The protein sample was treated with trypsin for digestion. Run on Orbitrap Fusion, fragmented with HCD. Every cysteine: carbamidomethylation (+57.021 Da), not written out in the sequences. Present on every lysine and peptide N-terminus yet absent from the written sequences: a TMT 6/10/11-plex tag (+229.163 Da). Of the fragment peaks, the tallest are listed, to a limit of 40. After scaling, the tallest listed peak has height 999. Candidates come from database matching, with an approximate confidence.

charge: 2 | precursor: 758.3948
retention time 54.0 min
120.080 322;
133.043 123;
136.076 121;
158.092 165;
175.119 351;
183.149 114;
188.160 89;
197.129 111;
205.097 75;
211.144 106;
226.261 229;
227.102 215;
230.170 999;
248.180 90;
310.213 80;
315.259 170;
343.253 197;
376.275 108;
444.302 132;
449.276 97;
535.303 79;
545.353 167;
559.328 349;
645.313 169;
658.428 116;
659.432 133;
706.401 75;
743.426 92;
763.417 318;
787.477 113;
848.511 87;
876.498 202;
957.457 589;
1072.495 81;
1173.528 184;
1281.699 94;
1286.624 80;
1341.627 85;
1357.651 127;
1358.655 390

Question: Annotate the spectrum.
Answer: y1 = 175.119; y8 = 957.457; y9 = 1072.495; y10 = 1173.528; b1 = 343.253; b2 = 444.302; b3 = 559.328; b4 = 706.401; b5 = 763.417; b6 = 876.498; y1-NH3 = 158.092; a1 = 315.259; a6 = 848.511; int(FG) = 205.097; imm. F = 120.080; imm. C(cam) = 133.043; cleaved tag = 230.170

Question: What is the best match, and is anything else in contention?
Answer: LTDFGLCTGFR, probability 99%